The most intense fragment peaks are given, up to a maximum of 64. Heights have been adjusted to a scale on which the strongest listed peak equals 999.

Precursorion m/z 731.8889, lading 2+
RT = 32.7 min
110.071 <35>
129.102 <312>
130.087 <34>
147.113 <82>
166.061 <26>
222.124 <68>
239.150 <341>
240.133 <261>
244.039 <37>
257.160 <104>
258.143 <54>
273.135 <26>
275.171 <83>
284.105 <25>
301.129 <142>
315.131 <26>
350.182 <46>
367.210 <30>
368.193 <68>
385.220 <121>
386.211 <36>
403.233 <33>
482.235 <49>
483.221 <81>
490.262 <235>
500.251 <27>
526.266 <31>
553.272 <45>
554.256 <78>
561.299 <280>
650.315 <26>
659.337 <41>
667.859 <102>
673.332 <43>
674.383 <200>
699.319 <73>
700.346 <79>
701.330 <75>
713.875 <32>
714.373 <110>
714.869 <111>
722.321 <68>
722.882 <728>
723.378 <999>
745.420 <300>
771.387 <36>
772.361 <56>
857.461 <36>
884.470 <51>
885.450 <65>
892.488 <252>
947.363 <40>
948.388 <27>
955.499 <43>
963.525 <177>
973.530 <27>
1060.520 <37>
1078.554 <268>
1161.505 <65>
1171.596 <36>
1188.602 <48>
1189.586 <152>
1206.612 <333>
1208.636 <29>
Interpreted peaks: 147.113: y1 +K, 275.171: y2 +Q, 403.233: y3 +Q, 490.262: y4 +S, 561.299: y5 +A, 674.383: y6 +L, 745.420: y7 +A, 892.488: y8 +F, 963.525: y9 +A, 1078.554: y10 +D, 1206.612: y11 +Q, 667.859: y12++ +K, 257.160: b2 +QK, 385.220: b3 +Q, 500.251: b4 +D, 1188.602: b11, 129.102: y1-H2O, 130.087: y1-NH3, 258.143: y2-NH3, 1189.586: y11-NH3, 239.150: b2-H2O, 240.133: b2-NH3, 367.210: b3-H2O, 368.193: b3-NH3, 482.235: b4-H2O, 483.221: b4-NH3, 553.272: b5-H2O, 554.256: b5-NH3, 700.346: b6-H2O, 701.330: b6-NH3, 772.361: b7-NH3, 884.470: b8-H2O, 885.450: b8-NH3, 955.499: b9-H2O, 650.315: b12-NH3++, 722.882: precursor-H2O++, 723.378: precursor-NH3++, 315.131: QDA internal
Putative IDs:
1. QKQDAFALASQQK | 99%
Chemical formula: C63H103N19O21 | Theoretical neutral mass: 1461.7576 Da | Error: +3.9 ppm | Intensity explained: 83% | Cleavages seen: 12 of 12 | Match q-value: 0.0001 | Neutral mass: 1461.763 Da | Residues the ladder does not order: none

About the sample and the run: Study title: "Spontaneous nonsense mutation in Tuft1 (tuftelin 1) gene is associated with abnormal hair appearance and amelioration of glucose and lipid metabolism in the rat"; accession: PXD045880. The biological source of the sample is Rattus norvegicus. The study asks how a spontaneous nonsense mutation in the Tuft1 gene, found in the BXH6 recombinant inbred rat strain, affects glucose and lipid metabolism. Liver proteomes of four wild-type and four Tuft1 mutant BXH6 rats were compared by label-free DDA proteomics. The sample: strain: BXH6 recombinant inbred; material: liver; genotype: wild type. The protease used was trypsin. Acquisition: HCD on Orbitrap Exploris 480.